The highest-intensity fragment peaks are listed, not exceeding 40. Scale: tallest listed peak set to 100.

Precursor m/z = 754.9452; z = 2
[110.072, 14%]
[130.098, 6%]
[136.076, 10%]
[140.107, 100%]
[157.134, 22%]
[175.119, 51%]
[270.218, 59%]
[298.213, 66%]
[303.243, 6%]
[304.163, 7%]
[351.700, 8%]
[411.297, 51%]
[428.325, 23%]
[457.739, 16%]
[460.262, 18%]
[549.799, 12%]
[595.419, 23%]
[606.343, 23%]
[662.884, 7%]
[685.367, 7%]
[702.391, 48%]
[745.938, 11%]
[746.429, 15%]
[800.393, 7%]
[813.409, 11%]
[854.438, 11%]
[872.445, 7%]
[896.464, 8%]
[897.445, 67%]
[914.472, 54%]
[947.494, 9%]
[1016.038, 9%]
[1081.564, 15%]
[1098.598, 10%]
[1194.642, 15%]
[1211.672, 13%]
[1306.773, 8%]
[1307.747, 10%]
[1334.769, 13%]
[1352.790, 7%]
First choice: K[Propionyl]LLK[Propionyl]PDIERER
Confidence: 75%
Competing matches: [Propionyl]-KLLK[Propionyl]PDIERER (confidence 15%)
Too few site-determining ions to place the modification firmly.
Source protein: Transcription elongation factor, mitochondrial (TEFM, Q96QE5) | Position in protein: 153-163
Fragment matches (first sequence):
| m/z | ion |
|---|---|
| 897.445 | y7-NH3 |
| 298.213 | b2 |
| 270.218 | a2 |
| 914.472 | y7 |
| 175.119 | y1 |
| 411.297 | b3 |
| 702.391 | y5 |
| 595.419 | b4 |
| 606.343 | y9++ |
| 157.134 | a1 |
| 460.262 | y3 |
| 457.739 | y7++ |
| 1194.642 | y9-NH3 |
| 1081.564 | y8-NH3 |
| 746.429 | prec-NH3++ |
| 1211.672 | y9 |
| 1334.769 | b10 |
| 549.799 | y8++ |
| 745.938 | prec-H2O++ |
| 1098.598 | y8 |
| 896.464 | y7-H2O |
| 351.700 | y5++ |
| 1306.773 | a10 |
| 662.884 | y10++ |
| 800.393 | y6-NH3 |
| 685.367 | y5-NH3 |
| 304.163 | y2 |

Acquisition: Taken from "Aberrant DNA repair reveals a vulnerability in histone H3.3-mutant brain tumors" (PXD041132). Sample from Homo sapiens. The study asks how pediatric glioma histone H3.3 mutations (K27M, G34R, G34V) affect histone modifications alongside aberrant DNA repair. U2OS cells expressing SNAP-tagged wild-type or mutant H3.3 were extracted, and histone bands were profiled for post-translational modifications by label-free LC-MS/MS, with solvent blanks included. Total extracts run on SDS-PAGE; histone and SNAP-H3.3 bands excised, propionylated, trypsin digested, C8 StageTip cleaned; C18 nanoLC 50-min gradient, Q Exactive HF DDA top10. Recorded for this sample: strain: U2OS; material: cells (histone gel bands from total extract). enzyme=trypsin. Which instrument and fragmentation? Q Exactive HF and HCD.